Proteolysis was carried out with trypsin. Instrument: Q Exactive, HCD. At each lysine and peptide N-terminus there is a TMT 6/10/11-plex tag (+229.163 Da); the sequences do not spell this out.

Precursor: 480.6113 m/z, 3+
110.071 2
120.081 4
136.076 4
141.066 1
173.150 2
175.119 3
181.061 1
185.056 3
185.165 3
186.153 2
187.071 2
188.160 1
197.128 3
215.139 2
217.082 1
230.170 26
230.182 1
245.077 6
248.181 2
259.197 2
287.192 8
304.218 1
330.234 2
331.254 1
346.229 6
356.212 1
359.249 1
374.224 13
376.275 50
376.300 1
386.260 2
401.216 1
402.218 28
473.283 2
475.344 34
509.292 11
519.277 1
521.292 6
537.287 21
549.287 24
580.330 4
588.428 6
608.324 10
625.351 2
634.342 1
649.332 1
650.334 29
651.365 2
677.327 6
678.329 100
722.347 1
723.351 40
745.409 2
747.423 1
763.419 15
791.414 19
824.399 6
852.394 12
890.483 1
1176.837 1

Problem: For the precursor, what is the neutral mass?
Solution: M = (m/z − 1.00728) × 3 = 1438.812 Da.

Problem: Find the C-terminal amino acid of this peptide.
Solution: Residue: lysine (K).

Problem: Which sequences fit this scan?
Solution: GSYADELVK
Reliability: 0.99
Other candidates: n/a

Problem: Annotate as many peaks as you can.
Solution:
mz,ion
376.275,y1
475.344,y2
588.428,y3
287.192,b1
374.224,b2
537.287,b3
608.324,b4
723.351,b5
852.394,b6
359.249,y1-NH3
356.212,b2-H2O
519.277,b3-H2O
259.197,a1
346.229,a2
509.292,a3
580.330,a4
824.399,a6
187.071,int AD
217.082,int DE-CO
245.077,int DE
136.076,immonium Y
230.170,intact tag

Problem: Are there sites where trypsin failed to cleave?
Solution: There are none.

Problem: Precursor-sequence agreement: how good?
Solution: The m/z calculates to 480.6097, so the error is +3.3 ppm.

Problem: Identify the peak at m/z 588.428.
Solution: The peak at m/z 588.428 belongs to y3, i.e. the last 3 residues (LVK), charge 1+.